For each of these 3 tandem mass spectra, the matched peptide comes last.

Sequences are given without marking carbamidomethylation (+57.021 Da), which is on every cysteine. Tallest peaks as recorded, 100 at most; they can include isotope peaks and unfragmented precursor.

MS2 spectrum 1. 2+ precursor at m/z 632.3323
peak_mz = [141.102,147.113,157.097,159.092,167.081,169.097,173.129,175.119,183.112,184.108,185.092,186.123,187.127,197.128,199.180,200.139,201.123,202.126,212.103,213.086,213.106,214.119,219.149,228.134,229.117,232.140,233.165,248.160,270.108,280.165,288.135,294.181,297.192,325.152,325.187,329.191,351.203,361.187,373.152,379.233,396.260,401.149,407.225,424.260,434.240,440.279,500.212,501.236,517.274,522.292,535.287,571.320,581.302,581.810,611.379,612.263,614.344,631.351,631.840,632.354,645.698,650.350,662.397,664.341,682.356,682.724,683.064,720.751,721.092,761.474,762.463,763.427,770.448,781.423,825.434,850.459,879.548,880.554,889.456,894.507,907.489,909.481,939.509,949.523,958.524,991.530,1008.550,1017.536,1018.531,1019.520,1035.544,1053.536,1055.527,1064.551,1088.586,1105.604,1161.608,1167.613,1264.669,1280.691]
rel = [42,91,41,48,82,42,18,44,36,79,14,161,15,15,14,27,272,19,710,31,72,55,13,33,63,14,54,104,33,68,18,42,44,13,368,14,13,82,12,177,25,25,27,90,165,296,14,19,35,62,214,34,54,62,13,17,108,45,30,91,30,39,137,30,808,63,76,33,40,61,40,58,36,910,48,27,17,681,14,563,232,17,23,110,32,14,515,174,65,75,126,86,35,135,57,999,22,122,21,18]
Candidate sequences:
1. DIQGSLQDIFK - 0.90
Mods: none | Bond coverage: 8 of 10 | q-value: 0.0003 | Species: Homo sapiens | Observed mass: 1262.650 Da
Ions assigned: y1 = 147.113 | y2 = 294.181 | y4 = 522.292 | y5 = 650.350 | y6 = 763.427 | y7 = 850.459 | y8 = 907.489 | y9 = 1035.544 | b2 = 229.117 | y9-H2O = 1017.536 | a2 = 201.123 | a2 M+1 = 202.126 | y9-H2O M+1 = 1018.531

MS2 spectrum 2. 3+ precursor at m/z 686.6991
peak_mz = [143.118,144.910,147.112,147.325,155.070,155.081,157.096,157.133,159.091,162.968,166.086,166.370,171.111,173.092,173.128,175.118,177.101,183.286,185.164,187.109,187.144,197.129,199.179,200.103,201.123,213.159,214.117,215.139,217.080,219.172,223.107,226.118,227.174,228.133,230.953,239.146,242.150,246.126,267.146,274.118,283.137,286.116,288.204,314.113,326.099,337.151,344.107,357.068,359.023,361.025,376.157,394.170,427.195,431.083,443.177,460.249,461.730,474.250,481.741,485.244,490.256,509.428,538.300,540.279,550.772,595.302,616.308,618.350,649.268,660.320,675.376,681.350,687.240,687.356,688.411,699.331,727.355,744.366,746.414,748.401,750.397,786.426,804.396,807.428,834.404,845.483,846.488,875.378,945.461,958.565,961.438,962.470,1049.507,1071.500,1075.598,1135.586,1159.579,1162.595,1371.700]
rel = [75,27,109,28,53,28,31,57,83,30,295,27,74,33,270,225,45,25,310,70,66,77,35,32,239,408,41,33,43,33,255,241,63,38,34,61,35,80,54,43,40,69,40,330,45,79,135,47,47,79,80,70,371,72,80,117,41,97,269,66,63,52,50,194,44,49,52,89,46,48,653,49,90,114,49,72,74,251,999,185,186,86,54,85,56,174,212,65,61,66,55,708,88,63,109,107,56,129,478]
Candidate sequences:
1. VAM(ox)ANIQPQMLVAGATSIAR - 0.90
Mods: oxidation on M3 | Bond coverage: 9 of 19 | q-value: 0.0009 | Species: Homo sapiens | Observed mass: 2057.075 Da
Ions assigned: y1 = 175.118 | y6 = 618.350 | y7 = 675.376 | y8 = 746.414 | y9 = 845.483 | y10 = 958.565 | b2 = 171.111 | b6 = 616.308 | b7 = 744.366 | b7-NH3 = 727.355 | a2 = 143.118 | internal AGA = 200.103 | internal VAG = 228.133

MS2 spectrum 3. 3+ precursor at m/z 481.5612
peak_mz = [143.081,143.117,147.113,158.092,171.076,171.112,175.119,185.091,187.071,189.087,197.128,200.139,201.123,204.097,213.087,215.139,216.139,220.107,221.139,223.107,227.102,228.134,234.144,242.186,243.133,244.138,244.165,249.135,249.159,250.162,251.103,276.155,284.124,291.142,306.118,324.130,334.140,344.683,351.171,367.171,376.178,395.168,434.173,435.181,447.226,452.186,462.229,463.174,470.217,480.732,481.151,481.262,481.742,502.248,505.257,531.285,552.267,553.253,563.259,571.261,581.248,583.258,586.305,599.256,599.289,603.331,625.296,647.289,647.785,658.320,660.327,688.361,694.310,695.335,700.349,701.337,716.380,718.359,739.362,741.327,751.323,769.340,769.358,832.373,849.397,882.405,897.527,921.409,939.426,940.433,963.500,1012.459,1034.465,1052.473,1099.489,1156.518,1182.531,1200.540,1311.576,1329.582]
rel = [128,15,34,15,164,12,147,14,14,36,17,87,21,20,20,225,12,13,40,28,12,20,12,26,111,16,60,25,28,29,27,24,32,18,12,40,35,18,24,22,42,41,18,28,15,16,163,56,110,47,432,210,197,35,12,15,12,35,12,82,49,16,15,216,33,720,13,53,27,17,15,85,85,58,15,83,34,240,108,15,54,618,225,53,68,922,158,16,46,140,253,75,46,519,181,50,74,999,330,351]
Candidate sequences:
1. IETSYMDGTNRR - 0.99
Mods: none | Bond coverage: 8 of 11 | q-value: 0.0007 | Species: Homo sapiens | Observed mass: 1441.662 Da
Ions assigned: y1 = 175.119 | y5 = 603.331 | y6 = 718.359 | y7 = 849.397 | y8 = 1012.459 | y9 = 1099.489 | y9^3+ = 367.171 | y10 = 1200.540 | y11 = 1329.582 | b2 = 243.133 | y1-NH3 = 158.092 | y5-NH3 = 586.305 | y6-H2O = 700.349 | y6-NH3 = 701.337 | y6-NH3^2+ = 351.171 | y7-NH3 = 832.373 | y10-H2O = 1182.531 | y11-H2O = 1311.576 | a2 = 215.139 | b2 M+1 = 244.138

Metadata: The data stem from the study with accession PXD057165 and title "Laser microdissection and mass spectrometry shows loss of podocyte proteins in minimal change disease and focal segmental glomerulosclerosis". This one is from Homo sapiens. FFPE kidney sections on PEN slides, deparaffinized; glomeruli laser-microdissected; proteins extracted by heating at 98°C in Tris/zwittergent, reduced with TCEP, alkylated with iodoacetamide, digested with trypsin/LysC; label-free LC-MS/MS on Q Exactive. Proteins were proteolysed with trypsin. Run on Q Exactive.